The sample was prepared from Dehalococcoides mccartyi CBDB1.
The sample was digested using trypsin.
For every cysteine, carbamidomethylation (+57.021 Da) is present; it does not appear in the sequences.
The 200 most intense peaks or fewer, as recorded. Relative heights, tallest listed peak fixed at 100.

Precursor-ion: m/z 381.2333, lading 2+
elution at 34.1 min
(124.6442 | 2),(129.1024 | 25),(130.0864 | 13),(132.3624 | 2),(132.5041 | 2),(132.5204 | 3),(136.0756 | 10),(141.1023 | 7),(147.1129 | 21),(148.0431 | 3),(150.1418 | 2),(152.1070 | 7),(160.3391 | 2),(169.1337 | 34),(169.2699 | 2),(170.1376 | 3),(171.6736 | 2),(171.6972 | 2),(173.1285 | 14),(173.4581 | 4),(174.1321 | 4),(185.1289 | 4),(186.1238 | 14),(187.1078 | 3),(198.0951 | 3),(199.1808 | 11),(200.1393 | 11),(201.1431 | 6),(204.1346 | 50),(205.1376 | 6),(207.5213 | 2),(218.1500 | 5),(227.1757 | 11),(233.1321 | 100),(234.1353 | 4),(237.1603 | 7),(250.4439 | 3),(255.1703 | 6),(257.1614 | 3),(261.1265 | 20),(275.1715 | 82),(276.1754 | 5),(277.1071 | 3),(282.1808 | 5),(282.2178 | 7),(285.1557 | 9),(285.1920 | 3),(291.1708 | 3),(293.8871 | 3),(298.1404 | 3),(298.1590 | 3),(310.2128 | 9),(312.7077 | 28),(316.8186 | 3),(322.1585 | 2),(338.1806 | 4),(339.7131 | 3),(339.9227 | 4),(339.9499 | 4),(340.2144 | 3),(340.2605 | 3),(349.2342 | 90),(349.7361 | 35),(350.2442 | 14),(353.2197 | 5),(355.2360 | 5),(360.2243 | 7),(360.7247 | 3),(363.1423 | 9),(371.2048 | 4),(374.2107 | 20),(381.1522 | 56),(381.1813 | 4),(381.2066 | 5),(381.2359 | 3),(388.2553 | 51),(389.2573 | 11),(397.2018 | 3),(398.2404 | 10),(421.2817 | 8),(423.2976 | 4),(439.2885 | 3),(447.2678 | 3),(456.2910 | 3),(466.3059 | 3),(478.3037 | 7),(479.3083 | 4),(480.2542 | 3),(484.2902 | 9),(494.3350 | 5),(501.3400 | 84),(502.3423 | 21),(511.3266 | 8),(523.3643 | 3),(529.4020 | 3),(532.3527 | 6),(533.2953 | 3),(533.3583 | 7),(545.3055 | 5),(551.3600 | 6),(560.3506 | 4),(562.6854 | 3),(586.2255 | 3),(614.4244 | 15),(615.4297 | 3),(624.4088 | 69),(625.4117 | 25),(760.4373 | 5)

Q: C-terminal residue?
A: K = lysine.

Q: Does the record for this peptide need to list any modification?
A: Yes: oxidation on M1.

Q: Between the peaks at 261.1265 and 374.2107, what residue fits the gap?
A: Taking the difference yields 113.0842, in agreement with leucine or isoleucine (L/I), residue mass 113.0841.

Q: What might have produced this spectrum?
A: M[Oxidation]ILLAGK
Confidence in the match: firm
Alternatives: none found

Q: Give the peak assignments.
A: y1-18 129.1024; y1-17 130.0864; y1 147.1129; internal-LA 185.1289; y2-18 186.1238; y2-17 187.1078; internal-IL-28 199.1808; y2 204.1346; y2 iso1 205.1376; internal-IL 227.1757; a2 233.1321; a2 iso1 234.1353; y3-18 257.1614; b2 261.1265; y3 275.1715; y3 iso1 276.1754; b3-64 310.2128; internal-ILL 340.2605; precursor-64^2+ 349.2342; precursor-64^2+ iso1 349.7361; internal-LLAG 355.2360; b3 374.2107; precursor^2+ 381.2359; y4 388.2553; y4 iso1 389.2573; b4-64 423.2976; b5-64 494.3350; y5 501.3400; y5 iso1 502.3423; y6 614.4244; y6 iso1 615.4297

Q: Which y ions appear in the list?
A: y1, y2, y3, y4, y5 and y6.

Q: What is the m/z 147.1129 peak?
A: m/z 147.1129 is assigned as y1, that is, the last residue (K), charge 1+.

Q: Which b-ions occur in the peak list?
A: b2 and b3.